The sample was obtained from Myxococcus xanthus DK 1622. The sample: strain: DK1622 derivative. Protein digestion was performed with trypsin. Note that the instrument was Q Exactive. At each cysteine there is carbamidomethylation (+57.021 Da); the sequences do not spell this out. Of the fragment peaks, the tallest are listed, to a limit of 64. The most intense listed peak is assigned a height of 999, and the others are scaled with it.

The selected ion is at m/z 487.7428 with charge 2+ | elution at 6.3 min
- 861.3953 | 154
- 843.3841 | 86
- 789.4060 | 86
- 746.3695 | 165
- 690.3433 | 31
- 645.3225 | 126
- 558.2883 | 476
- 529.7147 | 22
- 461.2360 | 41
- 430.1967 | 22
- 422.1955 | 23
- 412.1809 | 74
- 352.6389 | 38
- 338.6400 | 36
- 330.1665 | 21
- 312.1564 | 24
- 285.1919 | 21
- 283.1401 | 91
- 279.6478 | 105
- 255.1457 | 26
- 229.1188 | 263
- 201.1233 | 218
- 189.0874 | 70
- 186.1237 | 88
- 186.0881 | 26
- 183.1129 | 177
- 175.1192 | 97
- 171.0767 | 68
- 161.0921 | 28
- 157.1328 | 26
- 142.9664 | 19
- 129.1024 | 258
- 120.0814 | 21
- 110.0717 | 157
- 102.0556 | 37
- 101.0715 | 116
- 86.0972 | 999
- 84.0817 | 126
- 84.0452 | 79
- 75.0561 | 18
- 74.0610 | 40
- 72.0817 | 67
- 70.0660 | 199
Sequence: LDTSPGQEK 99%
Elemental formula: C40H67N11O17 | Explained intensity: 80% | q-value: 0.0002 | Protein match: Periplasmic heavy metal sensor (MXAN_5311, Q1D1L1)
Assigned peaks: 70.0660 [P immonium], 74.0610 [T immonium], 84.0452 [E-H2O immonium], 84.0817 [K-NH3 immonium], 86.0972 [L/I immonium], 101.0715 [Q immonium], 102.0556 [E immonium], 129.1024 [y1-H2O], 161.0921 [TS-CO internal], 171.0767 [TS-H2O internal], 186.0881 [GQ internal], 189.0874 [TS internal], 201.1233 [a2], 229.1188 [b2], 279.6478 [y5++], 283.1401 [PGQ internal], 312.1564 [b3-H2O], 330.1665 [b3], 412.1809 [PGQE internal], 422.1955 [y8-H2O++], 461.2360 [y4], 558.2883 [y5], 645.3225 [y6], 746.3695 [y7], 843.3841 [y8-H2O], 861.3953 [y8]